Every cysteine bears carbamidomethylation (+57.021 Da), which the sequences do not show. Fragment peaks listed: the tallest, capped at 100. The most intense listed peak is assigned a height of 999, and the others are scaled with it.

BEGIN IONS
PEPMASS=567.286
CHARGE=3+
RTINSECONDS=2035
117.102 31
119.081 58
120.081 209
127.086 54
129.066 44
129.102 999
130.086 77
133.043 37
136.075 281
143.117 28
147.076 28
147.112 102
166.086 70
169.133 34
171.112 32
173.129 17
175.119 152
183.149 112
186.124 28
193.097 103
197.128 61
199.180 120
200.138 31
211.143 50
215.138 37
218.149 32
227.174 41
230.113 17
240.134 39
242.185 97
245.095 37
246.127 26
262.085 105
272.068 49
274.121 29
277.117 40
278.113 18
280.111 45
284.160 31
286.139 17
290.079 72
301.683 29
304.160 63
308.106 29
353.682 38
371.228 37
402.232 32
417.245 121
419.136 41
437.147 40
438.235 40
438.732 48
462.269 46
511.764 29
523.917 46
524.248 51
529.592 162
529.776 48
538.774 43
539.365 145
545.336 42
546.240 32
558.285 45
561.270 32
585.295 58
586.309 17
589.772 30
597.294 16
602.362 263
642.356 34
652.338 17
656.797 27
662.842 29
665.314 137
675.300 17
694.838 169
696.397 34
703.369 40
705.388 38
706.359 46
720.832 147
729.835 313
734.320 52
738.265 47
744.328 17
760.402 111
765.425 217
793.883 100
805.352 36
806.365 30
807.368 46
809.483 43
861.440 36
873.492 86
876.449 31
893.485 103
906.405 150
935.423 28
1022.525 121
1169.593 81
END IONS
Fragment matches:
ion	m/z
y1	175.119
y2	304.160
y3	417.245
y4	545.336
y5	602.362
y5^2	301.683
y6	765.425
y7	893.485
y8	1022.525
y8^2	511.764
y9	1169.593
y9^2	585.295
y10^2	665.314
y11^2	729.835
y12^2	793.883
y12^3	529.592
b2	242.185
b3	371.228
b6	807.368
b7	935.423
y7-NH3	876.449
y7-H2O^2	438.235
y7-NH3^2	438.732
y10-NH3^2	656.797
y11-H2O^2	720.832
ECF-H2O internal	419.136
ECF internal	437.147
YGKI internal	462.269
immonium F	120.081
immonium C(cam)	133.043
immonium Y	136.075
Candidate sequences: {"LKECFEQYGKIER": "99%"}
Mods: only the fixed ones
Bonds covered: 12 of 12
Observed mass: 1698.836 Da
Order not shown by the fragments: none

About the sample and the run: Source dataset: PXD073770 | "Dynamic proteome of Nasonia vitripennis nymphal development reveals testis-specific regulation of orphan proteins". Species: Nasonia vitripennis. Proteolysis: trypsin. What were the spectra measured on? Q Exactive HF.